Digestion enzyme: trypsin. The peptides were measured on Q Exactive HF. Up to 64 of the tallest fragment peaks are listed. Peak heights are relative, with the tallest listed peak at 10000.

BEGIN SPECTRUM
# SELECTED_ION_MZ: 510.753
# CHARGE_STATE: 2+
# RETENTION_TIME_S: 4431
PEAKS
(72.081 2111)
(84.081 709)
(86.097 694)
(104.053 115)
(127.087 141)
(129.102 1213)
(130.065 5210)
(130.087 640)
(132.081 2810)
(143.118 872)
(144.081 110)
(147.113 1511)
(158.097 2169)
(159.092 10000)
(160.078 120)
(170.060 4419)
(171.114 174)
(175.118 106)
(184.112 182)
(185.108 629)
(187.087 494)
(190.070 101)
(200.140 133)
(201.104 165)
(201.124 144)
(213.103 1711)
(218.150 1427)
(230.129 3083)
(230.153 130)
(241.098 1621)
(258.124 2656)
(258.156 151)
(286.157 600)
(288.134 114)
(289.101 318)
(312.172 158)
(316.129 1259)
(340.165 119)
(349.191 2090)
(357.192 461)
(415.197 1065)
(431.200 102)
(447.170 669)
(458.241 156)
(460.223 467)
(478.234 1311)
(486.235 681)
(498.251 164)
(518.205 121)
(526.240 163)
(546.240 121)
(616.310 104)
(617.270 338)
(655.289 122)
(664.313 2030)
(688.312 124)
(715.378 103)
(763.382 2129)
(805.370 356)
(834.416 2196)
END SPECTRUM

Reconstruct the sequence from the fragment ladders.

The precursor's neutral mass is 1019.491 Da, given m/z 510.753 and charge 2+.

Series: y; read from: C-terminus; start: water plus a proton (19.018):
y1 147.113: +128.095 = K
y2 218.150: +71.037 = A
y3 349.191: +131.041 = M
y4 478.234: +129.043 = E
y5 664.313: +186.079 = W
y6 763.382: +99.069 = V
y7 834.416: +71.034 = A
From: last y ion; to: whole peptide (MH+); difference: 186.08 = W

b fragments, read from the N-terminus, starting with one proton (1.007):
b2 258.124: +257.117 = a gap that may be A + W, or E + Q (this step gives no order)
b3 357.192: +99.068 = V

The matched sequence, WAVWEMAK, has a theoretical mass of 1019.490 Da.

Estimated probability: 0.99
Labelled peaks:
imm V	72.081
imm K-17	84.081
imm M	104.053
y1-18	129.102
y1-17	130.087
internal-AV-28	143.118
y1	147.113
imm W	159.092
internal-AV	171.114
y2-18	200.140
y2-17	201.124
y2	218.150
a2	230.129
b2	258.124
internal-VW	286.157
internal-WE-28	288.134
internal-WE	316.129
y3	349.191
b3	357.192
internal-VWE	415.197
internal-WEM	447.170
y4-18	460.223
y4	478.234
internal-AVWE	486.235
internal-WEMA	518.205
internal-VWEM	546.240
y5	664.313
y6	763.382
y7	834.416